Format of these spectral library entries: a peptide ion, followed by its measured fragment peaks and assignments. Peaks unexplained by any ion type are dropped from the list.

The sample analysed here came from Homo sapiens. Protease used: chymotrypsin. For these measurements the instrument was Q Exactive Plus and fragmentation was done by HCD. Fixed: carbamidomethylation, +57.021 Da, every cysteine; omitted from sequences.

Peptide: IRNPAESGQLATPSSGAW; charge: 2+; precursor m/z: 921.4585
157.098 = 3 = PS-CO internal, 159.091 = 8 = imm. W, 167.082 = 4 = PS-H2O internal, 185.092 = 6 = PS internal, 205.097 = 23 = y1
216.098 = 5 = SGA internal, 253.165 = 5 = b2-NH3, 254.114 = 7 = PSS-H2O internal, 270.191 = 5 = b2, 272.124 = 4 = PSS internal
276.133 = 10 = y2, 303.130 = 4 = SSGA internal, 329.146 = 6 = PSSG internal, 384.235 = 8 = b3, 400.182 = 29 = PSSGA internal
420.187 = 7 = y4, 477.242 = 3 = b9++, 507.221 = 2 = y5, 533.783 = 4 = b10++, 552.323 = 7 = b5
569.304 = 4 = b11++, 586.265 = 6 = y6-H2O, 604.272 = 100 = y6, 610.820 = 3 = b12-H2O++, 611.320 = 3 = b12-NH3++
619.826 = 7 = b12++, 681.367 = 15 = b6, 687.313 = 3 = y7-H2O, 705.319 = 26 = y7, 768.396 = 4 = b7
774.895 = 4 = b16-H2O++, 775.391 = 5 = b16-NH3++, 776.353 = 2 = y8, 810.413 = 4 = b17-H2O++, 825.416 = 3 = b8
889.438 = 2 = y9, 912.452 = 4 = p-H2O++, 925.477 = 4 = a9, 953.473 = 15 = b9, 1066.560 = 20 = b10
1137.600 = 35 = b11, 1210.651 = 20 = a12, 1220.639 = 17 = b12-H2O, 1238.649 = 73 = b12, 1637.813 = 4 = b17
Assignment confidence: 0.99

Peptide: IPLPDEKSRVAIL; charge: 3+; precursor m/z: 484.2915
102.055 = 2 = imm. E, 132.102 = 27 = y1, 143.118 = 3 = VA-CO internal, 157.133 = 4 = AI-CO internal, 171.112 = 3 = VA internal
183.149 = 58 = a2, 185.091 = 2 = PD-CO internal, 185.128 = 3 = AI internal, 211.144 = 39 = b2, 213.086 = 9 = PD internal
245.185 = 9 = y2, 324.228 = 3 = b3, 326.169 = 3 = LPD internal, 342.129 = 3 = PDE internal, 423.226 = 6 = PLPD internal
446.597 = 8 = y12+++, 449.281 = 5 = y8-H2O++, 458.283 = 11 = y8++, 515.796 = 4 = y9++, 536.304 = 3 = b5
555.321 = 9 = y10-H2O++, 564.324 = 100 = y10++, 571.385 = 2 = y5, 603.851 = 12 = b11++, 620.866 = 16 = y11++
658.422 = 12 = y6, 660.390 = 3 = b12++, 669.393 = 24 = y12++, 713.354 = 2 = PDEKSR internal, 786.520 = 6 = y7
915.556 = 7 = y8, 1030.586 = 7 = y9, 1127.640 = 32 = y10
Assignment confidence: 0.99

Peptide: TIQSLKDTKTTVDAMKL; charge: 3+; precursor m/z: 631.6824
101.071 = 15 = imm. Q, 104.053 = 4 = imm. M, 132.102 = 6 = y1, 173.129 = 5 = SL-CO internal, 187.144 = 100 = a2
198.087 = 2 = QS-H2O internal, 201.123 = 3 = SL internal, 203.102 = 2 = TT internal, 215.139 = 17 = b2, 216.096 = 4 = QS internal
230.150 = 5 = TK internal, 242.149 = 3 = IQ internal, 242.186 = 3 = y2-H2O, 243.169 = 2 = y2-NH3, 260.141 = 5 = MK internal
260.196 = 18 = y2, 311.171 = 3 = IQS-H2O internal, 329.181 = 3 = IQS internal, 343.197 = 6 = b3, 391.236 = 4 = y3
412.218 = 3 = b4-H2O, 430.228 = 3 = b4, 462.274 = 6 = y4, 525.296 = 3 = b5-H2O, 554.304 = 11 = y10++
558.812 = 3 = b10++, 560.302 = 4 = y15+++, 577.302 = 7 = y5, 600.325 = 2 = b11-H2O++, 626.011 = 2 = p-NH3+++
666.852 = 2 = y12-H2O++, 675.865 = 4 = y12++, 676.368 = 7 = y6, 732.406 = 3 = y13++, 775.927 = 11 = y14++
777.412 = 10 = y7, 786.435 = 14 = b7, 830.948 = 9 = y15-H2O++, 831.444 = 20 = y15-NH3++, 839.953 = 16 = y15++
860.449 = 2 = y8-H2O, 878.465 = 11 = y8, 887.485 = 3 = b8, 1107.593 = 3 = y10
Assignment confidence: 0.99

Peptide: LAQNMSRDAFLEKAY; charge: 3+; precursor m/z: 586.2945
101.071 = 100 = imm. Q, 102.055 = 8 = imm. E, 104.053 = 10 = imm. M, 120.081 = 51 = imm. F, 136.075 = 82 = imm. Y
157.133 = 84 = a2, 182.081 = 48 = y1, 185.128 = 49 = b2, 253.117 = 17 = y2, 313.183 = 8 = b3
329.182 = 11 = EKA internal, 371.228 = 15 = LEK internal, 381.213 = 31 = y3, 442.266 = 8 = LEKA internal, 510.256 = 21 = y4
623.335 = 15 = y5, 665.830 = 9 = y11++, 666.329 = 10 = y11++ M+1, 714.334 = 8 = y12-NH3++, 722.848 = 31 = y12++
723.350 = 31 = y12++ M+1, 770.399 = 7 = y6, 777.865 = 6 = y13-H2O++, 778.363 = 16 = y13-NH3++, 786.875 = 22 = y13++
813.391 = 6 = y14-H2O++, 822.391 = 29 = y14++, 987.455 = 8 = b9, 1134.530 = 17 = b10
Assignment confidence: 0.99

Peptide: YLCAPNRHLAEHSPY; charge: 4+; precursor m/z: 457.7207
102.055 = 2 = imm. E, 110.072 = 22 = imm. H, 133.043 = 5 = imm. C(cam), 136.076 = 100 = imm. Y, 157.097 = 3 = SP-CO internal
182.081 = 6 = y1, 185.092 = 3 = SP internal, 204.080 = 13 = CA-CO internal, 225.098 = 3 = HS internal, 232.075 = 4 = CA internal
249.160 = 35 = a2, 267.108 = 3 = EH internal, 274.122 = 5 = LC internal, 277.155 = 6 = b2, 279.134 = 43 = y2
366.167 = 5 = y3, 425.176 = 2 = AEHS internal, 517.906 = 2 = y13+++, 549.601 = 2 = b14+++, 651.820 = 8 = y11-H2O++
660.825 = 6 = y11++, 663.326 = 2 = b11++, 687.341 = 3 = y12-H2O++, 687.842 = 3 = y12-H2O++ M+1, 696.344 = 5 = y12++
767.352 = 3 = y13-H2O++, 776.357 = 2 = y13++, 776.856 = 2 = y13++ M+1
Assignment confidence: 0.99